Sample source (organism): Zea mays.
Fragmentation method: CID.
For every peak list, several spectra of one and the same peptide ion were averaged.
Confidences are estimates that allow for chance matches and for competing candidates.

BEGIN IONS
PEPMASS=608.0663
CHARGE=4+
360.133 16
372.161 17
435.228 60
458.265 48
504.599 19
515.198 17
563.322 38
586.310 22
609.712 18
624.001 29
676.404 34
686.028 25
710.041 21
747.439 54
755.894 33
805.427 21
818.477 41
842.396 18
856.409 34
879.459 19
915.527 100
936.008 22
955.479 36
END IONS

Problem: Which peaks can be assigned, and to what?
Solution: internal TEE = 360.133; internal NAW = 372.161; y3 = 435.228; y8^2+ = 458.265; y4 = 563.322; y15^3+ = 586.310; y16^3+ = 624.001; y5 = 676.404; y17^3+ = 686.028; y6 = 747.439; y13^2+ = 755.894; y14^2+ = 805.427; y7 = 818.477; y8 = 915.527

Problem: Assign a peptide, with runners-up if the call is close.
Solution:
#1 GMNAWLFVHTEEVPAALKPYR (confident)

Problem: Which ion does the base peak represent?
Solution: m/z 915.527 is assigned as y8, that is, the last 8 residues (PAALKPYR), charge 1+.

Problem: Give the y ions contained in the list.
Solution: y3, y4, y5, y6, y7, y8, y13, y14, y15, y16 and y17.

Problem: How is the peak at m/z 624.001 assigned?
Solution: mz=624.001; ion=y16^3+; description=the last 16 residues (LFVHTEEVPAALKPYR), charge 3+